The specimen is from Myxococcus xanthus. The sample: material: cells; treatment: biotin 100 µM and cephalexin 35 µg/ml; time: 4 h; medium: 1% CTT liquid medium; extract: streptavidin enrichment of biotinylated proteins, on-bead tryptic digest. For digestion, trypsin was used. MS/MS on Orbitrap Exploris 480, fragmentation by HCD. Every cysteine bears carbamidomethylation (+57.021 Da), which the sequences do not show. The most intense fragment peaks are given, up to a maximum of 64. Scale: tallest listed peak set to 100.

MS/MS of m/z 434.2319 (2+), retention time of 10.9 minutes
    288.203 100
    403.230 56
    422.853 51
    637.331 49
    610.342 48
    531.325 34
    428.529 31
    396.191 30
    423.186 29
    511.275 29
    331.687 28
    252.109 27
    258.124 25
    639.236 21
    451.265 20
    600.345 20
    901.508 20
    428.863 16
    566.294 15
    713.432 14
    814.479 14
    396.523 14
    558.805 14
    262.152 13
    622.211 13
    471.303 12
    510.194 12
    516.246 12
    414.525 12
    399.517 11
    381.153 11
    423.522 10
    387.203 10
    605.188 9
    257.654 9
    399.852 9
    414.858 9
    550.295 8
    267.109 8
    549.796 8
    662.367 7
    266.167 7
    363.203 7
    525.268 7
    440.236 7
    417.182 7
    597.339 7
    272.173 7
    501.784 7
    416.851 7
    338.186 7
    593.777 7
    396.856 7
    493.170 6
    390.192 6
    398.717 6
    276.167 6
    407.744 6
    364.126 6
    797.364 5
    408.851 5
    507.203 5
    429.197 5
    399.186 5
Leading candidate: AWVAQHR
Confidence: 0.90
Runners-up: none in contention
Elemental formula: C39H58N14O9
Monoisotopic mass: 866.4511 Da
Explained intensity: 11%
Neutral mass: 866.449 Da
Assigned peaks: y(3) = 440.236 | y(4) = 511.275 | y(5) = 610.342 | y(6)++ = 398.717 | b(2) = 258.124
Apparently also in the isolation window: NHEEEMKDLR (3+, m/z 434.20): b(2) = 252.109 | y(2) = 288.203 | b(3) = 381.153 | y(3) = 403.230 | b(4) = 510.194 | y(4) = 531.325 | b(5) = 639.236 | y(5) = 662.367